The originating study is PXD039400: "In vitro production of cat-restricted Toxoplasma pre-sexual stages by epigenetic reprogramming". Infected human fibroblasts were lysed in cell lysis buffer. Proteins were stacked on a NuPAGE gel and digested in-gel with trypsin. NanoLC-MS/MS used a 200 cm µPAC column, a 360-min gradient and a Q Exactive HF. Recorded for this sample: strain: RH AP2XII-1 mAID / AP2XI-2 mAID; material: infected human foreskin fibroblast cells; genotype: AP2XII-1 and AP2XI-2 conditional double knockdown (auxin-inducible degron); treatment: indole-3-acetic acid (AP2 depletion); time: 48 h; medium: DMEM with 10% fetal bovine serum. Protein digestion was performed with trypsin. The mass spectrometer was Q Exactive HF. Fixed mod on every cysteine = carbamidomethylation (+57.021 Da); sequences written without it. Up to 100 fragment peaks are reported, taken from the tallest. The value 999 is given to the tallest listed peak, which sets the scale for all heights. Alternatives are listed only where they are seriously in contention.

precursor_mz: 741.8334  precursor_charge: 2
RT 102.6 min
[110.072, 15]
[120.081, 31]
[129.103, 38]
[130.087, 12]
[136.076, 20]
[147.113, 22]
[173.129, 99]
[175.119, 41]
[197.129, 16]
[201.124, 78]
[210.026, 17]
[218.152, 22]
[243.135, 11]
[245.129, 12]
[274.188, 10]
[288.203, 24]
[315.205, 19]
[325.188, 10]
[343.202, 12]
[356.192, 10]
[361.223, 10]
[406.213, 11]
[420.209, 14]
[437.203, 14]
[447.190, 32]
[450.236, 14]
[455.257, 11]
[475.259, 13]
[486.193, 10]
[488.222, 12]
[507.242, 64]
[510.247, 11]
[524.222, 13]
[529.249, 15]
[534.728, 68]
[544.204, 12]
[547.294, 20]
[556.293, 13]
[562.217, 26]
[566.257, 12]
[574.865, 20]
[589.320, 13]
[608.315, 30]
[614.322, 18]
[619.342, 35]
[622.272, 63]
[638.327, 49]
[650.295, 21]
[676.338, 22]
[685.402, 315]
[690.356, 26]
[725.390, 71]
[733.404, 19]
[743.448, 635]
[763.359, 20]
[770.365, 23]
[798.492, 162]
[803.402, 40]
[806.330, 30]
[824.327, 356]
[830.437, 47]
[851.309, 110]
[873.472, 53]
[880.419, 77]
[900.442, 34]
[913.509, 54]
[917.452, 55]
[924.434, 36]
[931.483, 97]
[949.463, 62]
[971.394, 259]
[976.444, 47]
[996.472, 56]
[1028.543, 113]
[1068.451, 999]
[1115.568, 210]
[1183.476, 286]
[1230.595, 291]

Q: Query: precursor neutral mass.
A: 1481.652 Da = 2 × (m/z − 1.00728).

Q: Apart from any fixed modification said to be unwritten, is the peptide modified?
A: Nope.

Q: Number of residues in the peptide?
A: 14 amino acid residues.

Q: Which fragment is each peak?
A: 1068.451 is y10, 824.327 is y8, 1183.476 is y11, 971.394 is y9, 173.129 is a2, 201.124 is b2, 534.728 is y10(2+), 507.242 is y5, 622.272 is y6, 129.103 is y1-H2O, 447.190 is DPFS internal, 120.081 is F immonium, 562.217 is PFSDD internal, 147.113 is y1, 218.152 is y2, 420.209 is y4, 245.129 is PF internal, 130.087 is y1-NH3

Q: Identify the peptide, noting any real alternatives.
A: {"SLVDPFSDDSSDAK": "99%"}

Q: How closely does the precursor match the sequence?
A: Error 0.0 ppm vs. calculated m/z 741.8334.

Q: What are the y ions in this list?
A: y1, y2, y4, y5, y6, y8, y9, y10 and y11.

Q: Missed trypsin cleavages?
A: There are none.

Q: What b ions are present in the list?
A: b2.